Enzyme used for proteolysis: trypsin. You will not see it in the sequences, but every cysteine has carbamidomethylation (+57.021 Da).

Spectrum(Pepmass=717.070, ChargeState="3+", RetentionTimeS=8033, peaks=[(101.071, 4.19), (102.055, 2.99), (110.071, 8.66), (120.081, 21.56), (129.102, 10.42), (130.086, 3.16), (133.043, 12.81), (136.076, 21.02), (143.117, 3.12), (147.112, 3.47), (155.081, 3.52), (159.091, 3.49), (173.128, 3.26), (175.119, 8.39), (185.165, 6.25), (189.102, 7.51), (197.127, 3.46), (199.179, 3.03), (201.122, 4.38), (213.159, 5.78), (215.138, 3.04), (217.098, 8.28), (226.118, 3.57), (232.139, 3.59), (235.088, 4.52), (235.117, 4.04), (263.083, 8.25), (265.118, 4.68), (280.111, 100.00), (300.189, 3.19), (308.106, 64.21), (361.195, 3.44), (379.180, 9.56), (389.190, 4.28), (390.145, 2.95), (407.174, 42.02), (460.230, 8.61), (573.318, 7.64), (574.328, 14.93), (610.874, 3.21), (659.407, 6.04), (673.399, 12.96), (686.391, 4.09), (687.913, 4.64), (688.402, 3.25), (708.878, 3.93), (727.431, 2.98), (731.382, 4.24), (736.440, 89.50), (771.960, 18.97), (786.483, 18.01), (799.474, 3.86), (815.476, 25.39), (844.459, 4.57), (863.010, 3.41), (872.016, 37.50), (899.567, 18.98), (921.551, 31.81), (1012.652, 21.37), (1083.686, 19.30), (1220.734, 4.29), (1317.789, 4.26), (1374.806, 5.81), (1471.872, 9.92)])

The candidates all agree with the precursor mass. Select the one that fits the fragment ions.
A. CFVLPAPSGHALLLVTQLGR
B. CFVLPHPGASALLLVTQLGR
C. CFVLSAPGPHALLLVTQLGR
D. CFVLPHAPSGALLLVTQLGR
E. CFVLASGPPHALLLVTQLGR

CFVLSAPGPHALLLVTQLGR, option C.

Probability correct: 0.99
Labelled peaks: 101.071 imm. Q, 110.071 imm. H, 120.081 imm. F, 133.043 a1, 155.081 internal PG, 173.128 internal LS-CO, 175.119 y1, 185.165 internal VL-CO, 201.122 internal LS, 213.159 internal VL, 226.118 internal APG, 232.139 y2, 235.117 internal PH, 280.111 a2, 300.189 internal VLS, 308.106 b2, 379.180 a3, 389.190 internal PGPH, 407.174 b3, 460.230 internal PGPHA, 573.318 internal PGPHAL, 574.328 y5, 610.874 y11++, 659.407 y12++, 673.399 y6, 687.913 y13++, 727.431 y14-H2O++, 736.440 y14++, 771.960 y15++, 786.483 y7, 815.476 y16++, 863.010 y17-H2O++, 872.016 y17++, 899.567 y8, 921.551 y18++, 1012.652 y9, 1083.686 y10, 1220.734 y11, 1317.789 y12, 1374.806 y13, 1471.872 y14